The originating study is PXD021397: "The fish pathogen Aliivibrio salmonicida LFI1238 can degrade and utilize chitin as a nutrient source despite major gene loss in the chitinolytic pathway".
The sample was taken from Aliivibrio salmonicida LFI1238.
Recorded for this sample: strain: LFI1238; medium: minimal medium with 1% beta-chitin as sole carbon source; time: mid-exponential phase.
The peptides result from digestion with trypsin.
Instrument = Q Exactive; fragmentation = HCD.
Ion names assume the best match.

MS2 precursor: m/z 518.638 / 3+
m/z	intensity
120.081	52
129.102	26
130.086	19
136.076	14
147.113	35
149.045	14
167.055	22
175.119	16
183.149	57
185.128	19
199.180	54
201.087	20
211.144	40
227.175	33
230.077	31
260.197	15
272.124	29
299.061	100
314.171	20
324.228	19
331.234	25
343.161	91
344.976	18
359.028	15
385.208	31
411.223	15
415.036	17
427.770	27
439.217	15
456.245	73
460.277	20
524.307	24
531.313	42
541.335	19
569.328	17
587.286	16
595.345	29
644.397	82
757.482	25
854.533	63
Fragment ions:
147.113: y1+
260.197: y2+
331.234: y3+
460.277: y4+
531.313: y5+
644.397: y6+
757.482: y7+
854.533: y8+
427.770: y8++
227.175: b2+
456.245: b4+
569.328: b5+
129.102: y1-H2O+
130.086: y1-NH3+
439.217: b4-NH3+
199.180: a2+
541.335: a5+
183.149: int(PL-CO)
185.128: int(LA)
201.087: int(AE)
211.144: int(PL)
230.077: int(ND)
272.124: int(AEA)
314.171: int(LAE)
324.228: int(PLL)
343.161: int(IND)
385.208: int(LAEA)
524.307: int(PLLAE)
595.345: int(PLLAEA)
Best hit: LINDLMPLLAEAIK - secure
PTMs: none
Chemical formula: C71H124N16O20S
Calculated mass: 1552.8899 Da
Backbone bonds with an ion: 11 of 13
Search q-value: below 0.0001
Protein match: tRNA/tmRNA (uracil-C(5))-methyltransferase (trmA, B6ENT4)
Taxon: Aliivibrio salmonicida
Precursor neutral mass: 1552.892 Da
Residues the ladder does not order: N3-D4